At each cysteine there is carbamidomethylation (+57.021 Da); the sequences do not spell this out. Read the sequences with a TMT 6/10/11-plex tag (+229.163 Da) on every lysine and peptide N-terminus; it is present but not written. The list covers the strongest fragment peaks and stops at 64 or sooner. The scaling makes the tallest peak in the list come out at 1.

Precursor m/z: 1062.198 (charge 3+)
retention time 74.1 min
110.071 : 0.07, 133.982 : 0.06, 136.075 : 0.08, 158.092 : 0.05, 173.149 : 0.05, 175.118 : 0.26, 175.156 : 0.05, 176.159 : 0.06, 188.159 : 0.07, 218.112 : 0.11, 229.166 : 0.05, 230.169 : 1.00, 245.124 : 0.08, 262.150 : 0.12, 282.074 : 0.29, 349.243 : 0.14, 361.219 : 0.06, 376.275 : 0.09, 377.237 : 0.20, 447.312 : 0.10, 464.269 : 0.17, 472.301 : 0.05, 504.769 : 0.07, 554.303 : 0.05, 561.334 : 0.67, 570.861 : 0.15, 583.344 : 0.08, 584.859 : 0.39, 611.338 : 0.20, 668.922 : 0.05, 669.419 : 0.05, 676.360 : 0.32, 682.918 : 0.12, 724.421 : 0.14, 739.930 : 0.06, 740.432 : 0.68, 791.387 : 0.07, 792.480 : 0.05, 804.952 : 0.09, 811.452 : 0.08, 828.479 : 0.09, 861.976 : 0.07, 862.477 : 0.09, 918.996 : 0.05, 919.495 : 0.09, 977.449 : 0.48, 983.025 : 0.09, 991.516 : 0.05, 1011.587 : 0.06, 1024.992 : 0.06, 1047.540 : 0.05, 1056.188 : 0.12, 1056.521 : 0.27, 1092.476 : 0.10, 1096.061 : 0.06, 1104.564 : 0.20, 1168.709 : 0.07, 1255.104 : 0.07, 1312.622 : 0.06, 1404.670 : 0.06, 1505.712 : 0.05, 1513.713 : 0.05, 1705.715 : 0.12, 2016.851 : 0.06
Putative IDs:
1. FSFLSKPVDENNQQDGEDDSLVSR 99%
PTMs: only the fixed ones | Calculated monoisotopic mass: 3183.5726 Da | Intensity explained: 78% | Backbone bonds with an ion: 20 of 23 | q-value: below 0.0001 | Source protein: Nuclear pore complex protein Nup98-Nup96 (Nup98, Q6PFD9) | Position in protein: 634-657 | Protein's organism: Mus musculus | Observed mass: 3183.572 Da
Peak annotations: y1 175.12, y2 262.15, y3 361.22, y5 561.33, y6 676.36, y7 791.39, y9 977.45, y10 1092.48, y15 1705.72, y18 2016.85, y23(2+) 1404.67, b1 377.24, b2 464.27, b3 611.34, b4 724.42, b5 811.45, b6 1168.71, b6(2+) 584.86, b8(2+) 682.92, b9(2+) 740.43, b10(2+) 804.95, b11(2+) 861.98, b12(2+) 919.00, b13(2+) 983.03, b15(2+) 1104.56, b18(2+) 1255.10, b19(2+) 1312.62, y1-NH3 158.09, y2-NH3 245.12, b15-NH3(2+) 1096.06, a1 349.24, a3 583.34, prec-H2O(3+) 1056.19, prec-NH3(3+) 1056.52, intact tag 230.17, b11(2+) M+1 862.48, b12(2+) M+1 919.50

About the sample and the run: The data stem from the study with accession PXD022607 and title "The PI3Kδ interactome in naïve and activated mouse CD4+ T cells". This sample is of Mus musculus origin. Sample conditions: material: CD4+ T cell blasts; extract: streptavidin affinity purification; mixed: p110δ-AviTag vs control pull-down, unstimulated vs TCR-stimulated. Proteins were proteolysed with trypsin. Spectra were recorded on Q Exactive Plus using HCD fragmentation.